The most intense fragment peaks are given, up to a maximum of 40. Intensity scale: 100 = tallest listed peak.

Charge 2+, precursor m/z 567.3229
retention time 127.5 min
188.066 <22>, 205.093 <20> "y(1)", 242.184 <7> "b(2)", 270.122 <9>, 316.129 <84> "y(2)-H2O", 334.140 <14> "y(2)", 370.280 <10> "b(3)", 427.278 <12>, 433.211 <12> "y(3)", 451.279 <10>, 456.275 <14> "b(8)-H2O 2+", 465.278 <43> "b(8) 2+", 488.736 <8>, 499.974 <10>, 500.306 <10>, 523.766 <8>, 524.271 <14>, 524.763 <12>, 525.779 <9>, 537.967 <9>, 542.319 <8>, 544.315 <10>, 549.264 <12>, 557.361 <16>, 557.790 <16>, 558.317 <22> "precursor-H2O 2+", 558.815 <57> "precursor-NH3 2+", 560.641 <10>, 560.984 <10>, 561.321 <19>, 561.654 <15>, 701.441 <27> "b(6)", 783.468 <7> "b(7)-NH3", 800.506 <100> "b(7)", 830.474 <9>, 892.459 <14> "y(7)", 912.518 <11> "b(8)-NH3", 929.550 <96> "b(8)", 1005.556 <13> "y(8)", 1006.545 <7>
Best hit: KLKSLMVEW
Reliability: very likely
Also possible: KLKALM(ox)VEW - long shot
More than one peptide fits the precursor and some of the fragments.
Molecular formula: C53H88N12O13S
Calculated monoisotopic mass: 1132.6315 Da
Share of listed intensity explained: 68%
Backbone bonds with an ion: 6 of 8
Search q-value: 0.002
Protein: Signal transducing adapter molecule 2 (STAM2, O75886)
Species: Homo sapiens
Order not shown by the fragments: S4-M6

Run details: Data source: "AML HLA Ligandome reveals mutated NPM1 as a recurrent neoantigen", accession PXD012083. The sample was sourced from Homo sapiens. Conditions of this sample: material: peripheral blood mononuclear cells; clinical group: acute myeloid leukemia; extract: HLA-bound peptides (immunoprecipitation). Which protease was used? None; the peptides were measured undigested. Precursors were fragmented using CID.